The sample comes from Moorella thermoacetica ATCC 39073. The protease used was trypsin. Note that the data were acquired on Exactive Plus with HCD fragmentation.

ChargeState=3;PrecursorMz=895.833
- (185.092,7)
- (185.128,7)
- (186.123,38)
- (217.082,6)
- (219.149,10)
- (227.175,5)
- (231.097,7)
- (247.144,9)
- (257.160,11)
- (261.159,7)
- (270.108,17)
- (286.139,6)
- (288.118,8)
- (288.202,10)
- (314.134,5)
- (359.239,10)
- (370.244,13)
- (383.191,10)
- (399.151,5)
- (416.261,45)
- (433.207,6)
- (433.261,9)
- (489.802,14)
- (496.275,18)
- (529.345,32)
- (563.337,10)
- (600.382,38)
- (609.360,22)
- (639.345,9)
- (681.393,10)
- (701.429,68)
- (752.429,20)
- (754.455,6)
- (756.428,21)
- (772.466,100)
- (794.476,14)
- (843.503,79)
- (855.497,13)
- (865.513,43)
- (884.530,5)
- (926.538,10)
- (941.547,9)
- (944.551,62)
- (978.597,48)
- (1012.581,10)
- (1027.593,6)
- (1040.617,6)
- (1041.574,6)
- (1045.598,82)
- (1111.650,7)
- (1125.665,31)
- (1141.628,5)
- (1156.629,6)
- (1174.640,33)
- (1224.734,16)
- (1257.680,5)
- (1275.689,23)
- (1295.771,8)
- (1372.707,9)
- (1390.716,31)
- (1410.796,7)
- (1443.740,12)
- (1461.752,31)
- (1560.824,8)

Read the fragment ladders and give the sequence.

Neutral precursor mass: 2684.477 Da, from m/z 895.833 at charge 3+.

The y ladder begins at 19.018 (water plus a proton) and is read from the C-terminus:
y2 288.202: +269.184 = a gap that may be L/I + R (this step gives no order)
y3 359.239: +71.037 = A
y4 416.261: +57.022 = G
y5 529.345: +113.084 = L/I
y6 600.382: +71.037 = A
y7 701.429: +101.047 = T
y8 772.466: +71.037 = A
y9 843.503: +71.037 = A
y10 944.551: +101.048 = T
y11 1045.598: +101.047 = T
y12 1174.640: +129.042 = E
y13 1275.689: +101.049 = T
y14 1390.716: +115.027 = D
y15 1461.752: +71.036 = A
y16 1560.824: +99.072 = V
Gap between the last y ion and the whole peptide (MH+): 1124.66 = an unassigned stretch

From the N-terminus, the b series, with one proton (1.007) as its origin:
b2 185.128: +184.121 = a gap that may be A + L/I (this step gives no order)
b4 370.244: +185.116 = a gap that may be G + K (this step gives no order)
b 639.345: +269.101 = an unassigned stretch
b 752.429: +113.084 = L/I
b 865.513: +113.084 = L/I
b 978.597: +113.084 = L/I
b 1125.665: +147.068 = F
b 1224.734: +99.069 = V
b 1295.771: +71.037 = A
b 1410.796: +115.025 = D

These steps get as far as <gap 184.121><gap 185.116><gap 269.101>LLLFVADTETTAATALGA<gap 269.184>, leaving the gaps open. L stands for leucine or isoleucine, which have the same mass.

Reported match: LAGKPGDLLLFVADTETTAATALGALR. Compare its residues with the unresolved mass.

184.121: LA, 184.121 by calculation
185.116: GK, 185.116 by calculation
269.101: PGD, 269.101 by calculation
269.184: LR, 269.185 by calculation
Calculated mass 2684.475 Da; observed 2684.477 Da.

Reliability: 0.99
Peak assignments:
  185.128 b2
  186.123 int(GK)
  217.082 int(DT)
  219.149 int(FV-CO)
  227.175 int(LL)
  231.097 int(TE)
  247.144 int(FV)
  257.160 int(AGK)
  261.159 int(LF)
  270.108 int(PGD)
  286.139 int(GDL)
  288.118 int(ADT)
  288.202 y2
  359.239 y3
  370.244 b4
  383.191 int(PGDL)
  416.261 y4
  433.207 int(FVAD)
  433.261 b9++
  489.802 b10++
  496.275 int(PGDLL)
  529.345 y5
  563.337 b11++
  600.382 y6
  609.360 int(PGDLLL)
  639.345 b7
  701.429 y7
  752.429 b8
  754.455 y8-H2O
  756.428 b15++
  772.466 y8
  843.503 y9
  865.513 b9
  926.538 y10-H2O
  944.551 y10
  978.597 b10
  1027.593 y11-H2O
  1045.598 y11
  1125.665 b11
  1156.629 y12-H2O
  1174.640 y12
  1224.734 b12
  1257.680 y13-H2O
  1275.689 y13
  1295.771 b13
  1372.707 y14-H2O
  1390.716 y14
  1410.796 b14
  1443.740 y15-H2O
  1461.752 y15
  1560.824 y16